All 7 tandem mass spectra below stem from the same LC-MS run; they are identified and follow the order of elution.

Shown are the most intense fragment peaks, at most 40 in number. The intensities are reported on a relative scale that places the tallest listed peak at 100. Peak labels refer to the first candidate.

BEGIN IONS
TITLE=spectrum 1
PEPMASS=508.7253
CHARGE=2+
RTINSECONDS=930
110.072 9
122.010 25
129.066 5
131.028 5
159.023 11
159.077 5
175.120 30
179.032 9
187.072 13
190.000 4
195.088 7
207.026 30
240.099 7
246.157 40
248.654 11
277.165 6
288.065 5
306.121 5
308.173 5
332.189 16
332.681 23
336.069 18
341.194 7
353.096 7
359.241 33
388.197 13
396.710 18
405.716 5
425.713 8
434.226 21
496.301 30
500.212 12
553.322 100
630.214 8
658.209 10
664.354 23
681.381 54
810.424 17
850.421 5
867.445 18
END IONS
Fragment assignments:
175.120,y1+ +R
246.157,y2+ +A
359.241,y3+ +I
496.301,y4+ +H
248.654,y4++
553.322,y5+ +G
277.165,y5++
681.381,y6+ +Q
341.194,y6++
810.424,y7+ +E
405.716,y7++
867.445,y8+ +G
434.226,y8++
207.026,b2+ +C[+45.9877]G
336.069,b3+ +E
658.209,b6+ +QGH
664.354,y6-NH3+
332.681,y6-NH3++
396.710,y7-H2O++
850.421,y8-NH3+
425.713,y8-NH3++
122.010,a1+
179.032,a2+
630.214,a6+
500.212,prec-NH3++
159.077,internal-GE-CO
187.072,internal-GE
195.088,internal-GH
308.173,internal-GHI
110.072,imm(H)
Possible peptides:
#1 C[+45.9877]GEQGHIAR [0.90]

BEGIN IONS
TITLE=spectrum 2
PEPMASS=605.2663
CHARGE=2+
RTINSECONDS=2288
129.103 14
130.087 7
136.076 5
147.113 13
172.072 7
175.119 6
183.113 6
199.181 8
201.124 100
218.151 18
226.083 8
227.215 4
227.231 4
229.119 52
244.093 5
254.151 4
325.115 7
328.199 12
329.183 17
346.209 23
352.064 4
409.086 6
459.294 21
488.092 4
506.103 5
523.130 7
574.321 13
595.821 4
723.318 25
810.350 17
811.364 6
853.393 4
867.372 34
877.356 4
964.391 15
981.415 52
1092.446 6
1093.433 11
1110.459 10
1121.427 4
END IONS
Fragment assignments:
147.113,y1+ +K
218.151,y2+ +A
346.209,y3+ +Q
459.294,y4+ +I
574.321,y5+ +D
723.318,y6+ +C[+45.9877]
810.350,y7+ +S
867.372,y8+ +G
981.415,y9+ +N
1110.459,y10+ +E
229.119,b2+ +VE
129.103,y1-H2O+
130.087,y1-NH3+
328.199,y3-H2O+
329.183,y3-NH3+
964.391,y9-NH3+
1092.446,y10-H2O+
1093.433,y10-NH3+
201.124,a2+
172.072,internal-NG
226.083,internal-EN-H2O
244.093,internal-EN
352.064,internal-SC[+45.9877]D
409.086,internal-GSC[+45.9877]D
Possible peptides:
#1 VENGSC[+45.9877]DIQAK [0.90]

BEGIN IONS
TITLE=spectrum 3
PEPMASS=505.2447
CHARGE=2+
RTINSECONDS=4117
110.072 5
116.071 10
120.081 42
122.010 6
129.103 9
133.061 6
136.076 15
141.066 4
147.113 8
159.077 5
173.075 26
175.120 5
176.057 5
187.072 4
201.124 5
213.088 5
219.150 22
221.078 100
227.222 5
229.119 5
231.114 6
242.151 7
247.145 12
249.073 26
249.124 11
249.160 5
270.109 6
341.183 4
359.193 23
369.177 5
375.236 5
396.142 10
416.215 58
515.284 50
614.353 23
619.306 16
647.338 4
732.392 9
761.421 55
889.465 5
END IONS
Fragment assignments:
147.113,y1+ +K
359.193,y3+ +PD
416.215,y4+ +G
515.284,y5+ +V
614.353,y6+ +V
761.421,y7+ +F
249.073,b2+ +C[+45.9877]V
396.142,b3+ +F
129.103,y1-H2O+
341.183,y3-H2O+
122.010,a1+
221.078,a2+
213.088,internal-PD
219.150,internal-VF-CO
247.145,internal-VF
270.109,internal-GPD
369.177,internal-VGPD
120.081,imm(F)
Possible peptides:
#1 C[+45.9877]VFVVGPDK [0.90]

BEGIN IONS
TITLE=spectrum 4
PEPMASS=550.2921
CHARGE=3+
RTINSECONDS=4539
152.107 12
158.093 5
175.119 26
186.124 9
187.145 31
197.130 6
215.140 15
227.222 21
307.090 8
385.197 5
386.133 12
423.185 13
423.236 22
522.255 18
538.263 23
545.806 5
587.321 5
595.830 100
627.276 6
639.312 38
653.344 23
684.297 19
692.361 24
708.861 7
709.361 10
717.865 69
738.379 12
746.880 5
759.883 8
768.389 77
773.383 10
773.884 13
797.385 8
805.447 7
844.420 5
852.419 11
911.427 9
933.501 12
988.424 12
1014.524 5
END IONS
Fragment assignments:
175.119,y1+ +R
423.185,y3+ +VC[+45.9877]
522.255,y4+ +V
692.361,y6+ +GL
805.447,y7+ +L
933.501,y8+ +Q
595.830,y10++ +TR
653.344,y11++ +D
717.865,y12++ +E
768.389,y13++ +T
215.140,b2+ +LT
844.420,b7+
1014.524,b9+ +LG
158.093,y1-NH3+
307.090,y2-NH3+
587.321,y10-NH3++
708.861,y12-H2O++
759.883,y13-NH3++
197.130,b2-H2O+
187.145,a2+
709.361,y12-H2O++ M+1
Possible peptides:
#1 LTEDTRQLGLVVC[+45.9877]R [0.90]

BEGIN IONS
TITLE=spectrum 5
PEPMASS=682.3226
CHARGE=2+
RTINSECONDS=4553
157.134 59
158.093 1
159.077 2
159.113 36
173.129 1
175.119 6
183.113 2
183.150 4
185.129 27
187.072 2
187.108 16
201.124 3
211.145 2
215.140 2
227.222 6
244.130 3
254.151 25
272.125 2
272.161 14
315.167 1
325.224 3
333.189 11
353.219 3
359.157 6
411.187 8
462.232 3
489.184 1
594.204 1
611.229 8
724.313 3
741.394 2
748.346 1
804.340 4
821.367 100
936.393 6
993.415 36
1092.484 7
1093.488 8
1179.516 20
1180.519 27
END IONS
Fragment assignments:
175.119,y1+ +R
333.189,y3+ +GT
462.232,y4+ +E
611.229,y5+ +C[+45.9877]
724.313,y6+ +L
821.367,y7+ +P
411.187,y7++
936.393,y8+ +D
993.415,y9+ +G
1092.484,y10+ +V
1179.516,y11+ +S
185.129,b2+ +AI
272.161,b3+ +S
158.093,y1-NH3+
594.204,y5-NH3+
804.340,y7-NH3+
254.151,b3-H2O+
353.219,b4-H2O+
157.134,a2+
159.077,internal-GT
159.113,internal-SV-CO
173.129,internal-IS-CO
183.113,internal-IS-H2O
183.150,internal-PL-CO
187.072,internal-EG
187.108,internal-SV
201.124,internal-IS
211.145,internal-PL
244.130,internal-SVG
272.125,internal-VGD
359.157,internal-SVGD
489.184,internal-PLC[+45.9877]E
1093.488,y10+ M+1
1180.519,y11+ M+1
Possible peptides:
#1 AISVGDPLC[+45.9877]EGTR [0.90]

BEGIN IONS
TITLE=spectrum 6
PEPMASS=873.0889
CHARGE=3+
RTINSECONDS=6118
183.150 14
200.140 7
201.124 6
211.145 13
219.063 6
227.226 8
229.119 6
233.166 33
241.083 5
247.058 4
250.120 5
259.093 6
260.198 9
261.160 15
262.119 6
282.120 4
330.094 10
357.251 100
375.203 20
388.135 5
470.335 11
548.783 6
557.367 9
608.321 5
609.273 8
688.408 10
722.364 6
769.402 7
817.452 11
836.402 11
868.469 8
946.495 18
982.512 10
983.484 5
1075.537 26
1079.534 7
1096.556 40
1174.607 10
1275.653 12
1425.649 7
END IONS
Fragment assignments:
260.198,y2+ +LK
357.251,y3+ +P
470.335,y4+ +I
557.367,y5+ +S
688.408,y6+ +M
817.452,y7+ +E
946.495,y8+ +E
1075.537,y9+ +E
1174.607,y10+ +V
1275.653,y11+ +T
261.160,b2+ +LF
375.203,b3+ +N
769.402,b7+
868.469,b8+ +V
982.512,b9+ +N
1096.556,b10+ +N
548.783,b10++
1079.534,b10-NH3+
1425.649,b13-H2O+
233.166,a2+
183.150,internal-IP-CO
201.124,internal-IS
211.145,internal-IP
219.063,internal-PC[+45.9877]-CO
229.119,internal-VE
241.083,internal-EE-H2O
247.058,internal-PC[+45.9877]
259.093,internal-EE
262.119,internal-FN
282.120,internal-SGH
388.135,internal-EEE
Possible peptides:
#1 LFNISGHVNNPC[+45.9877]TVEEEMSIPLK [0.90]

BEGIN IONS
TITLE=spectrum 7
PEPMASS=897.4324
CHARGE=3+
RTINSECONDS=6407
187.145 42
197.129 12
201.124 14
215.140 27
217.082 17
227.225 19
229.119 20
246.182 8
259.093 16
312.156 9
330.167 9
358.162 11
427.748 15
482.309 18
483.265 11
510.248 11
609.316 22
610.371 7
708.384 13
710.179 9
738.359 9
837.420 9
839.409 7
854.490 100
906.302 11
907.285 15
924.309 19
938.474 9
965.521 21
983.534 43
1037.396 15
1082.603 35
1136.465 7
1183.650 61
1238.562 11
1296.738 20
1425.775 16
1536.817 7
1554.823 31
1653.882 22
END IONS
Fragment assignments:
246.182,y2+ +VK
482.309,y4+ +HV
610.371,y5+ +Q
854.490,y7+ +PF
427.748,y7++
983.534,y8+ +E
1082.603,y9+ +V
1183.650,y10+ +T
1296.738,y11+ +I
1425.775,y12+ +E
1554.823,y13+ +E
1653.882,y14+ +V
215.140,b2+ +IT
330.167,b3+ +D
924.309,b8+
1037.396,b9+ +I
1136.465,b10+ +V
965.521,y8-H2O+
483.265,y8-H2O++
1536.817,y13-H2O+
197.129,b2-H2O+
312.156,b3-H2O+
906.302,b8-H2O+
907.285,b8-NH3+
187.145,a2+
201.124,internal-TV
217.082,internal-TD
229.119,internal-VE
259.093,internal-EE
358.162,internal-VEE
510.248,internal-PFQH
609.316,internal-PFQHV
708.384,internal-PFQHVV
Possible peptides:
#1 ITDTDDNC[+45.9877]IVEEITVEPFQHVVK [0.90]

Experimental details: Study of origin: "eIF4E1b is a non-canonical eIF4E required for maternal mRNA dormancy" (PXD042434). The sample derives from Danio rerio. The study asks how the germline-specific cap-binding protein eIF4E1b stores and represses maternal mRNAs in zebrafish. Interaction partners were identified by anti-GFP immunoprecipitation with mass spectrometry from oocytes and embryos expressing GFP-tagged eIF4E1b or eIF4E1c, with wild-type lysates as bead controls. TMT proteomics of embryo stages and proteomics of mutant gonads were also performed. Digest: trypsin. The technique used to fragment the peptides was HCD.